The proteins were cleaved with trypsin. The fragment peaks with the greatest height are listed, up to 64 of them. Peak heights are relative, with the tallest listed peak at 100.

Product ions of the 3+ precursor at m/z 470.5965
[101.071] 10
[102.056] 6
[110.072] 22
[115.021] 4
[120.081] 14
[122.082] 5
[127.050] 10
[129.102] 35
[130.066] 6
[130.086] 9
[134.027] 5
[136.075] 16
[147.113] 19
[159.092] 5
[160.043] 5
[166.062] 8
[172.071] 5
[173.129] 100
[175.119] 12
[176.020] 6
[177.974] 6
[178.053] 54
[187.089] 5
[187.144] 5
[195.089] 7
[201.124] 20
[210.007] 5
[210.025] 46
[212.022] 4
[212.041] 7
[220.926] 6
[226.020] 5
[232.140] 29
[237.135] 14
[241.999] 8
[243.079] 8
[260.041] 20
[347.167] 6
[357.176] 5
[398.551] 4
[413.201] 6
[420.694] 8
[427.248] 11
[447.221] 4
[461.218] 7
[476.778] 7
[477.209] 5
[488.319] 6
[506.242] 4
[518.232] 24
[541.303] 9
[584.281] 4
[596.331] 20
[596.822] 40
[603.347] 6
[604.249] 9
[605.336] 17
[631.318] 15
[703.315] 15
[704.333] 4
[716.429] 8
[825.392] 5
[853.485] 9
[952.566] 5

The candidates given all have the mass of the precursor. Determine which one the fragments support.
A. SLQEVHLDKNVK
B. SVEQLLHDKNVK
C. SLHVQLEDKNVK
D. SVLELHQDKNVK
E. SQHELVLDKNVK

Answer: A
Number of matched b and y ions: 11 for A, 5 for B, 5 for C, 3 for D and 4 for E.

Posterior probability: 99%
Interpreted peaks: 101.071 = Q immonium, 102.056 = E immonium, 110.072 = H immonium, 129.102 = y1-18, 130.086 = y1-17, 147.113 = y1, 173.129 = a2, 201.124 = b2, 357.176 = internal QEV, 427.248 = y7^2, 476.778 = y8^2, 488.319 = y4, 541.303 = y9^2, 596.331 = y10-18^2, 596.822 = y10-17^2, 603.347 = y5, 605.336 = y10^2, 716.429 = y6, 853.485 = y7, 952.566 = y8